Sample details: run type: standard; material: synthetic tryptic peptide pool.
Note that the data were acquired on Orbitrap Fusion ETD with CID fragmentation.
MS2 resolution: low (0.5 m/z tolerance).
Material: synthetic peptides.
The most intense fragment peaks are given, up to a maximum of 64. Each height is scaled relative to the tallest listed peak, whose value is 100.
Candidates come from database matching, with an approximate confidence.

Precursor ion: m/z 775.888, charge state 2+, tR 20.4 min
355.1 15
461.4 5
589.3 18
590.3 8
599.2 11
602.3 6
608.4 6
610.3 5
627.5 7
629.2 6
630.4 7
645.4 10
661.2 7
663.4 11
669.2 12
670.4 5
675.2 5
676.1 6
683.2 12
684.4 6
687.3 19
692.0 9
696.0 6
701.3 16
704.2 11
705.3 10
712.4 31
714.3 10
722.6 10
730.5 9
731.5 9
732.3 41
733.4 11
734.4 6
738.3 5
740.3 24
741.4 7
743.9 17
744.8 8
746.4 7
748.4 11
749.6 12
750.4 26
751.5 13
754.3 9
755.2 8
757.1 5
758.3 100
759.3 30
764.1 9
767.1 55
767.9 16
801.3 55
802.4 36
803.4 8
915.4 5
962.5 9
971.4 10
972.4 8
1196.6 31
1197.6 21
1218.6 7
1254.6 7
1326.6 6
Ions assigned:
801.3  y7
767.1  p-H2O++
732.3  b7-H2O
802.4  y7 M+1
1196.6  y11
750.4  b7
1197.6  y11 M+1
687.3  y6-NH3
589.3  y5
355.1  b3
751.5  b7 M+1
663.4  y12++
704.2  y6
971.4  y9
962.5  b9
590.3  y5 M+1
1218.6  b11
Proposed sequence: PQEPQGLPDQQASR (confidence 90%)
Formula: C64H103N21O24
Monoisotopic mass: 1549.7485 Da
Intensity explained: 41%
Cleavage: one end was not made by the enzyme